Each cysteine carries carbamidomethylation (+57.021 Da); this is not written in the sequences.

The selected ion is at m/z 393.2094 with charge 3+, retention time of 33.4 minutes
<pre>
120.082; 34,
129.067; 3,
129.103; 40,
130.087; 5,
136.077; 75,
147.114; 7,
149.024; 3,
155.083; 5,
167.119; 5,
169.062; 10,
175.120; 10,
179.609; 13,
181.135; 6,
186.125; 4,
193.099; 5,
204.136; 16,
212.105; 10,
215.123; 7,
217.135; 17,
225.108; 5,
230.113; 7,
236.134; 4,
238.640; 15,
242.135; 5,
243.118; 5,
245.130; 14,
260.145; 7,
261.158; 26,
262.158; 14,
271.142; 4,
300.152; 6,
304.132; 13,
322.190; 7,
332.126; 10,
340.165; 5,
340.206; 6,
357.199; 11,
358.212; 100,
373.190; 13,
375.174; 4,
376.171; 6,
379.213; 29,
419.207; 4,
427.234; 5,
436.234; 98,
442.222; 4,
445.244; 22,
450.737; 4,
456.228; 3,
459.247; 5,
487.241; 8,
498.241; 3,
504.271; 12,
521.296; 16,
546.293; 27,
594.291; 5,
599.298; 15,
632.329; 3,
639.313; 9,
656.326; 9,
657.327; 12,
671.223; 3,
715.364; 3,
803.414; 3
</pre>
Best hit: KMPFQTSPGGK
Assignment confidence: 0.99
Chemical formula: C52H84N14O15S
Precursor error: +8.7 ppm
Explained intensity: 46%
Cleavages seen: 9 of 10
From protein: Methyl-CpG-binding protein 2 (MECP2, P51608)
Species: Homo sapiens
Precursor neutral mass: 1176.606 Da
Order not fixed by the main ion series: K1-M2
Peak labels: y1 (147.114), y2 (204.136), y3 (261.158), y4 (358.212), y4++ (179.609), y5 (445.244), y6 (546.293), b2 (260.145), b3 (357.199), b4 (504.271), b5 (632.329), y1-H2O (129.103), y1-NH3 (130.087), y2-H2O (186.125), y5-H2O (427.234), y7-NH3 (657.327), y8-H2O (803.414), y9-H2O++ (450.737), b2-H2O (242.135), b2-NH3 (243.118), b4-NH3 (487.241), b6-H2O (715.364), internal PGG (212.105), internal PFQ (373.190), internal MPF (376.171), F immonium (120.082)

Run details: Biological source: Homo sapiens. For these spectra the fragmentation method was HCD.